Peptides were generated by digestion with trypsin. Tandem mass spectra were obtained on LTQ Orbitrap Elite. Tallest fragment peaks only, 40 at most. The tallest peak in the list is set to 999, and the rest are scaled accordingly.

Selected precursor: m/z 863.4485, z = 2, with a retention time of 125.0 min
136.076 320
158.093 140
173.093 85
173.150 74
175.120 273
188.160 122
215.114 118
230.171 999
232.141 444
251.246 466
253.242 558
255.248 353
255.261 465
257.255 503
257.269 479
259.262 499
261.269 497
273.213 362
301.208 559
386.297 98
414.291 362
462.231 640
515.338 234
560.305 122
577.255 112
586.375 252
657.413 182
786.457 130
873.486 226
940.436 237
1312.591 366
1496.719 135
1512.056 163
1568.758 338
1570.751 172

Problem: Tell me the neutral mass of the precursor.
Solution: 1724.882 Da; that is (m/z − 1.00728) times 2.

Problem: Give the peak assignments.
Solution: Imm-Y at 136.076 | y1-NH3+ at 158.093 | int(TA) at 173.093 | y1+ at 175.120 | y2-NH3+ at 215.114 | tag ion at 230.171 | y2+ at 232.141 | a1+ at 273.213 | b1+ at 301.208 | a2+ at 386.297 | b2+ at 414.291 | y4+ at 462.231 | b3+ at 515.338 | y5+ at 577.255 | b4+ at 586.375 | b5+ at 657.413 | b6+ at 786.457 | b7+ at 873.486 | y8+ at 940.436 | y12+ at 1312.591

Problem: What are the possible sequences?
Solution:
* (tmt)-ALTAAESYIDTEGR	0.99

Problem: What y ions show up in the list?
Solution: y1, y2, y4, y5, y8 and y12.

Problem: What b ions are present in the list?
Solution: b1, b2, b3, b4, b5, b6 and b7.